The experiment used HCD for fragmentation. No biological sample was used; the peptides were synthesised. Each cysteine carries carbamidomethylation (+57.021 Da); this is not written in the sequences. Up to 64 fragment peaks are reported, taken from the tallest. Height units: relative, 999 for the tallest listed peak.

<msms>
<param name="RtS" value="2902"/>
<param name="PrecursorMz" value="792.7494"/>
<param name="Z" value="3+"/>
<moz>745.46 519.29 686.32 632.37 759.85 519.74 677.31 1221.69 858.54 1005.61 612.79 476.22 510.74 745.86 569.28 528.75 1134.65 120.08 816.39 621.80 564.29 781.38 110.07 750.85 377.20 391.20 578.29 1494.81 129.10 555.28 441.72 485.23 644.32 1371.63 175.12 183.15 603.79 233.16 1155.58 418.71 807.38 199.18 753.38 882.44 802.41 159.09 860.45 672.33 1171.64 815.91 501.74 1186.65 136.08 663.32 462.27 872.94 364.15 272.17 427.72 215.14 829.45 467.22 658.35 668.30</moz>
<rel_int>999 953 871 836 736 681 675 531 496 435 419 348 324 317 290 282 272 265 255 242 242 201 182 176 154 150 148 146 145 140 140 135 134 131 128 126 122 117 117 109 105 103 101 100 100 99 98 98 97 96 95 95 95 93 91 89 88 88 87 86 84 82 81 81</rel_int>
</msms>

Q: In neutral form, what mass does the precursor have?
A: 2375.226 Da. Working: subtract the proton mass 1.00728 from the m/z, then multiply by 3.

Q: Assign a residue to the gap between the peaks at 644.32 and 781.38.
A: The residue mass of histidine (H) is 137.06, which matches the gap of 137.06.

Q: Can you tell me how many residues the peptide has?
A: 21 residues.

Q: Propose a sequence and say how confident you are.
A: MERINHTSSVSEFILLGLSSR [confident, 99%]

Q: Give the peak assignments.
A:
175.12,y_1 +R
462.27,y_4 +LSS
519.29,y_5 +G
632.37,y_6 +L
745.46,y_7 +L
858.54,y_8 +I
1005.61,y_9 +F
1134.65,y_10 +E
1221.69,y_11 +S
1494.81,y_14 +SSV
644.32,b_5
781.38,b_6 +H
391.20,b_6²⁺
882.44,b_7 +T
441.72,b_7²⁺
485.23,b_8²⁺ +S
528.75,b_9²⁺ +S
1155.58,b_10 +V
578.29,b_10²⁺
621.80,b_11²⁺ +S
1371.63,b_12 +E
686.32,b_12²⁺
759.85,b_13²⁺ +F
816.39,b_14²⁺ +I
872.94,b_15²⁺ +L
476.22,b_8-H2O²⁺
519.74,b_9-H2O²⁺
569.28,b_10-H2O²⁺
612.79,b_11-H2O²⁺
677.31,b_12-H2O²⁺
750.85,b_13-H2O²⁺
807.38,b_14-H2O²⁺
753.38,a_6
364.15,SEF internal
110.07,imm(H)
120.08,imm(F)

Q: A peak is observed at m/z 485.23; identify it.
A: At m/z 485.23 the ion is b_8²⁺, which denotes the first 8 residues (MERINHTS), charge 2+.